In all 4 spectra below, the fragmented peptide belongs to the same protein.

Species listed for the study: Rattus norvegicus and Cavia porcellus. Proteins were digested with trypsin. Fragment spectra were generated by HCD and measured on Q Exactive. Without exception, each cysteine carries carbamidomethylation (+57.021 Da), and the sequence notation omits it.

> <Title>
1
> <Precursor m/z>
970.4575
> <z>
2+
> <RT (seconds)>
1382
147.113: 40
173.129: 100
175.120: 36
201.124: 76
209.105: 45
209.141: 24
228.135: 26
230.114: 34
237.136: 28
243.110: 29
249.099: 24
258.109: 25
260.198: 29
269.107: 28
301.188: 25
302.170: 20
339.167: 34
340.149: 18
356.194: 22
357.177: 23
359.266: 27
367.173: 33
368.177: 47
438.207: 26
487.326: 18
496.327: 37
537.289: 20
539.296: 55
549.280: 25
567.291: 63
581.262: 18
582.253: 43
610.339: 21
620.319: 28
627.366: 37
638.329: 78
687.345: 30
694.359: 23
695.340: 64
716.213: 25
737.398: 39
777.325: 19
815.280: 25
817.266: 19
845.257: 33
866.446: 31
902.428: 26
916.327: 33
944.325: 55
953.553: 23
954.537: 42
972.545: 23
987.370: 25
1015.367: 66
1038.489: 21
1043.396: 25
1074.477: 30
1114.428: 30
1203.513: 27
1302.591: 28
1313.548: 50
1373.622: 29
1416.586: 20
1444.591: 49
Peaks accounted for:
147.113	y1 +K
260.198	y2 +L
359.266	y3 +V
496.327	y4 +H
627.366	y5 +M
902.428	y7 +CD
1074.477	y9 +GD
1203.513	y10 +E
1302.591	y11 +V
1373.622	y12 +A
201.124	b2 +TV
302.170	b3 +T
567.291	b5 +QH
638.329	b6 +A
737.398	b7 +V
866.446	b8 +E
1038.489	b10 +GD
1313.548	b12 +CD
1444.591	b13 +M
610.339	y5-NH3
549.280	b5-H2O
620.319	b6-H2O
173.129	a2
539.296	a5
1416.586	a13
209.105	internal-HA
209.141	internal-HV-CO
230.114	internal-TQ
237.136	internal-HV
269.107	internal-MH
357.177	internal-AVEG
367.173	internal-TQH
368.177	internal-MHV
Hits: {"TVTQHAVEGDCDMHVLK": 0.99}

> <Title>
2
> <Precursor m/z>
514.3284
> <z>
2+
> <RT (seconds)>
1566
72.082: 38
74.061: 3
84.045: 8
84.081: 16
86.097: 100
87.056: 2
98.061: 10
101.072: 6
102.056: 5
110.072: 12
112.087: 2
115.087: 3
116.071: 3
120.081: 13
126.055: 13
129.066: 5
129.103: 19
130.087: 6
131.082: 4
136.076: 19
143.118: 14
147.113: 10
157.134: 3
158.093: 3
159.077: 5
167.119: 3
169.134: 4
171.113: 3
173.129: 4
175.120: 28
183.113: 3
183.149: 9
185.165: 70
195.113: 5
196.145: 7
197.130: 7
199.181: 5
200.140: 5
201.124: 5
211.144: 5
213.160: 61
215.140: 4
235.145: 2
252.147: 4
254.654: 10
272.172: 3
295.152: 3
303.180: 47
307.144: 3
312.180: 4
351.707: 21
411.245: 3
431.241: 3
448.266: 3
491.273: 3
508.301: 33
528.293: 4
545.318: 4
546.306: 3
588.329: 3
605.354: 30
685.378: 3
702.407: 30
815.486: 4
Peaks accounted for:
175.120	y1 +R
312.180	y2 +H
411.245	y3 +V
508.301	y4 +P
254.654	y4++
605.354	y5 +P
303.180	y5++
702.407	y6 +P
351.707	y6++
815.486	y7 +L
213.160	b2 +VL
158.093	y1-NH3
295.152	y2-NH3
491.273	y4-NH3
588.329	y5-NH3
685.378	y6-NH3
185.165	a2
167.119	internal-PP-CO
169.134	internal-PV-CO
183.149	internal-LP-CO
195.113	internal-PP
197.130	internal-PV
211.144	internal-LP
431.241	internal-PPVH
528.293	internal-PPPVH
72.082	immonium V
86.097	immonium L/I
110.072	immonium H
112.087	immonium R-NH3
Hits: {"VLLPPPVHR": 0.99}

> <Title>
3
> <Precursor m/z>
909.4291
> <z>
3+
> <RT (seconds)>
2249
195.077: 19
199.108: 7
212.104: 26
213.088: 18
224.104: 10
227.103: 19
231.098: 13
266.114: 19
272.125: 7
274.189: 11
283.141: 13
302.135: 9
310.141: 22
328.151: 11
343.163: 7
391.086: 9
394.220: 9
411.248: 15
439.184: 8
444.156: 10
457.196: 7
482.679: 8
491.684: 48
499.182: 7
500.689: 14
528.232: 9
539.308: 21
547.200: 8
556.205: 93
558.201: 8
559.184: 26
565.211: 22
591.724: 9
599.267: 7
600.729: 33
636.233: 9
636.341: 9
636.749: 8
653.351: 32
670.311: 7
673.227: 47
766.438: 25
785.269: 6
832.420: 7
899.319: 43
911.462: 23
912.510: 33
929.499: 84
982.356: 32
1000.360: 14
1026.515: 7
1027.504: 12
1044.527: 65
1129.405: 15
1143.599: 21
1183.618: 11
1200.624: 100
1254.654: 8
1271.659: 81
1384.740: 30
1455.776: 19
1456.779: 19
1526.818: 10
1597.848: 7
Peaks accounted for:
274.189	y2 +VR
411.248	y3 +H
539.308	y4 +Q
653.351	y5 +N
766.438	y6 +L
929.499	y7 +Y
1044.527	y8 +D
1143.599	y9 +V
1200.624	y10 +G
1271.659	y11 +A
1384.740	y12 +L
1455.776	y13 +A
1526.818	y14 +A
1597.848	y15 +A
212.104	b2 +NP
283.141	b3 +A
558.201	b5 +CD
673.227	b6 +D
899.319	b8 +PE
1129.405	b10 +TE
394.220	y3-NH3
1026.515	y8-H2O
195.077	b2-NH3
266.114	b3-NH3
982.356	b9-H2O
199.108	internal-PE-CO
213.088	internal-DP
227.103	internal-PE
231.098	internal-ET
272.125	internal-EAA
302.135	internal-TEA
310.141	internal-PET-H2O
328.151	internal-PET
343.163	internal-EAAA
444.156	internal-PACD
457.196	internal-PETE
528.232	internal-PETEA
559.184	internal-PACDD
599.267	internal-PETEAA
1456.779	y13 iso1
Hits: {"NPACDDPETEAAALAGVDYLNQHVR": 0.95}

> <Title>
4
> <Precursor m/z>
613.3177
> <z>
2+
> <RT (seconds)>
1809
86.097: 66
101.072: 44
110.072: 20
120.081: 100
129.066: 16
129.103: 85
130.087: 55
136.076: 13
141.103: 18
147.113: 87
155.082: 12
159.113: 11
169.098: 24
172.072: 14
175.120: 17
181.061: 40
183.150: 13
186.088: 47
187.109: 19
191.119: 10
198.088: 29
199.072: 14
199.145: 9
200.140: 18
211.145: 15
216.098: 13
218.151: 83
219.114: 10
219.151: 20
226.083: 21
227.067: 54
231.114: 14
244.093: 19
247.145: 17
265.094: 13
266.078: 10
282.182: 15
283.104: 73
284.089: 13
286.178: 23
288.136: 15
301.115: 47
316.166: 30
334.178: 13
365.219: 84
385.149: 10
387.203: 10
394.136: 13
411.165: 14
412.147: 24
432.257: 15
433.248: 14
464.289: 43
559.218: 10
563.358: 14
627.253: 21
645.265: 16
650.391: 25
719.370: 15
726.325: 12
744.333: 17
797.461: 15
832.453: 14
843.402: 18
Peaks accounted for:
147.113	y1 +K
218.151	y2 +A
365.219	y3 +F
464.289	y4 +V
563.358	y5 +V
282.182	y5++
650.391	y6 +S
797.461	y7 +F
244.093	b2 +QD
301.115	b3 +G
129.103	y1-H2O
130.087	y1-NH3
200.140	y2-H2O
226.083	b2-H2O
227.067	b2-NH3
283.104	b3-H2O
284.089	b3-NH3
411.165	b4-H2O
412.147	b4-NH3
559.218	b5-NH3
645.265	b6-H2O
744.333	b7-H2O
843.402	b8-H2O
101.072	a1
216.098	a2
159.113	internal-SV-CO
169.098	internal-SV-H2O
186.088	internal-GQ
187.109	internal-SV
191.119	internal-FA-CO
199.145	internal-VV
219.114	internal-FA
219.151	internal-VF-CO
247.145	internal-VF
286.178	internal-SVV
316.166	internal-FSV-H2O
334.178	internal-FSV
433.248	internal-FSVV
120.081	immonium F
Hits: {"QDGQFSVVFAK": 0.99}

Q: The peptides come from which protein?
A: Alpha-2-HS-glycoprotein (AHSG, O70159, Cavia porcellus).

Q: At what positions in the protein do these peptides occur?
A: NPACDDPETEAAALAGVDYLNQHVR (29-53), TVTQHAVEGDCDMHVLK (104-120), QDGQFSVVFAK (121-131), VLLPPPVHR (296-304).

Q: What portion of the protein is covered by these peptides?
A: They account for 62 of the protein's 358 residues (17%).